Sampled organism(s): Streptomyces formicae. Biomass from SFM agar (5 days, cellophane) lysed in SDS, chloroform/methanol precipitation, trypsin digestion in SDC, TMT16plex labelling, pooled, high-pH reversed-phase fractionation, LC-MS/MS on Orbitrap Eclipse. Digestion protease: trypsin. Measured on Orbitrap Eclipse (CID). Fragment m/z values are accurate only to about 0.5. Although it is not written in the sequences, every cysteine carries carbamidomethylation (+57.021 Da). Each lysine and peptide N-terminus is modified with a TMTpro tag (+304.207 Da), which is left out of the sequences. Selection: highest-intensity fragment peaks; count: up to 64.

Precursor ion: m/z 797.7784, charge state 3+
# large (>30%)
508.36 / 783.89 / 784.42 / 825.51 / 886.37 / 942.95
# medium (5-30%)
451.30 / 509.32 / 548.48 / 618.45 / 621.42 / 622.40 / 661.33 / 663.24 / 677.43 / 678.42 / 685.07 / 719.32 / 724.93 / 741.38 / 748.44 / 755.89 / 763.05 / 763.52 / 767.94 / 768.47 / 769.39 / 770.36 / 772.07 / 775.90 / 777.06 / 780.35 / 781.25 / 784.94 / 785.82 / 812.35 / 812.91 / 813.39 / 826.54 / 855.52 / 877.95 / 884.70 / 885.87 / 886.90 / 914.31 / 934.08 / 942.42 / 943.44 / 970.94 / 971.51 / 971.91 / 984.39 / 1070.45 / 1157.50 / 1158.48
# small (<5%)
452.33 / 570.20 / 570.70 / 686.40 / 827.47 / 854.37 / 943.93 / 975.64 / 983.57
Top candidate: M[Oxidation]FAALESSPVNVGFLGK
P(correct): 0.99
Other candidates: nothing close
PTMs: oxidation on M1; Molecular formula: C97[13C]14H177N21[15N]4O30S; Calculated mass: 2390.3165 Da; Mass error: -1.3 ppm; Explained intensity: 50%; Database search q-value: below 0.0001; From protein: Urease subunit alpha (ureC, A0A291Q0W6); Residues: 187-203; Protein's organism: Streptomyces formicae; Observed mass: 2390.313 Da; Stretches of unproven order: M1-A4, P9-V10, N11-V12
Peaks accounted for:
y1	451.30
y2	508.36
y2 isotope	509.32
y3	621.42
y3 isotope	622.40
y10(2+)	661.33
b10(2+)	677.43
b4	741.38
y4	768.47
b12(2+)	783.89
b13(2+)	812.91
y5	825.51
y5 isotope	826.54
b5	854.37
b14(2+)	886.37
b15(2+)	942.95
b16(2+)	971.51
b6	983.57
b7	1070.45
b8	1157.50